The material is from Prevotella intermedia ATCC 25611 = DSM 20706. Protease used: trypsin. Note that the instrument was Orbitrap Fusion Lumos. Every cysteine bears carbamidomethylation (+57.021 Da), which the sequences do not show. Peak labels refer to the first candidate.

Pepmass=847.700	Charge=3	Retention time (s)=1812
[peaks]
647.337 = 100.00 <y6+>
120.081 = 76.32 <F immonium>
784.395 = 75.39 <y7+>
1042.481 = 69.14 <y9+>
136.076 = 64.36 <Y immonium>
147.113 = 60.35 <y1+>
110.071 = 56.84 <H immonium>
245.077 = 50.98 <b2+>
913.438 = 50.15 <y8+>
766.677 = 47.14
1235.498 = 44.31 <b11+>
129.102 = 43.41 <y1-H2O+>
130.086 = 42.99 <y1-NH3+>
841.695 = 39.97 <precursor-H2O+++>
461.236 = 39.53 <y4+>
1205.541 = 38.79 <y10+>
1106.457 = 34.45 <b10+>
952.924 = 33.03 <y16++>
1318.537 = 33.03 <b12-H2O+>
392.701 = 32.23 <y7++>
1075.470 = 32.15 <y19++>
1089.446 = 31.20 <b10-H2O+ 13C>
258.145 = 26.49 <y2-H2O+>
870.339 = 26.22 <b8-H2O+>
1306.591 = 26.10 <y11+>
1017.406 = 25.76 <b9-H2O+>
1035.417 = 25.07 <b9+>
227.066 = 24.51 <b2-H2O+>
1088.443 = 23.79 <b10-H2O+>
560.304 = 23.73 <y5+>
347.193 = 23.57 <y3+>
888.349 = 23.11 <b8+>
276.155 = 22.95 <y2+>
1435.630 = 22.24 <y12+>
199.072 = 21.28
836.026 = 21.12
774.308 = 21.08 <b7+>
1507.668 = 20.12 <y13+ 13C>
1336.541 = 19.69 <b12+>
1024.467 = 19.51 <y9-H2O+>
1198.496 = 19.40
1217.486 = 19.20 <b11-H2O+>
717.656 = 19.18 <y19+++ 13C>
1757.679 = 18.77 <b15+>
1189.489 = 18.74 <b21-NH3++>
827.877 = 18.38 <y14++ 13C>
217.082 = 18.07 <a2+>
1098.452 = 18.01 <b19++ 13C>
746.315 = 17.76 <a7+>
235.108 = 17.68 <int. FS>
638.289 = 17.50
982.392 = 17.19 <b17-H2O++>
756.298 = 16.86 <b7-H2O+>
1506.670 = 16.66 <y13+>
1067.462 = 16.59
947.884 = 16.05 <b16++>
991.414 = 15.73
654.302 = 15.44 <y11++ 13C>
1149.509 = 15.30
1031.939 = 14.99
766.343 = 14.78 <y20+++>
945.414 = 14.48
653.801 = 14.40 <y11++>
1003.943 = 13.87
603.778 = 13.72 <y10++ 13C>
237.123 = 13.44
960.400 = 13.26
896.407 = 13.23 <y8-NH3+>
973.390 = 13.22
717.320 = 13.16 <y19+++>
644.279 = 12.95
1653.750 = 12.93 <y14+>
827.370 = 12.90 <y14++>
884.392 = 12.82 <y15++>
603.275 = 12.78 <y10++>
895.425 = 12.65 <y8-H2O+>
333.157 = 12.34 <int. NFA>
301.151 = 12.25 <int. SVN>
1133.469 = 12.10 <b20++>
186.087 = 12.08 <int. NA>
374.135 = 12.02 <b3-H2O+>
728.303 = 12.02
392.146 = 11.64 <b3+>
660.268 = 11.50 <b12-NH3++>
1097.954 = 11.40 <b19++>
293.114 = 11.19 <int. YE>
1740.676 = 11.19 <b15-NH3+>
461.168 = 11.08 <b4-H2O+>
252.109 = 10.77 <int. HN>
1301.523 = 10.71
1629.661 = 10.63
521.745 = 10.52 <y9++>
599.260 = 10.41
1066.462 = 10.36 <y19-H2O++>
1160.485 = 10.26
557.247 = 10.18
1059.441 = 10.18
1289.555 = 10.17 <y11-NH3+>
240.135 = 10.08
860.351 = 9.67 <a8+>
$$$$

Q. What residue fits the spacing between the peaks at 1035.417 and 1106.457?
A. Observed difference: 71.040. Matching residue: alanine (A). Residue mass: 71.037.

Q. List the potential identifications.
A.
* EDFSGTHNFAETYEEHSVNAEK | 99%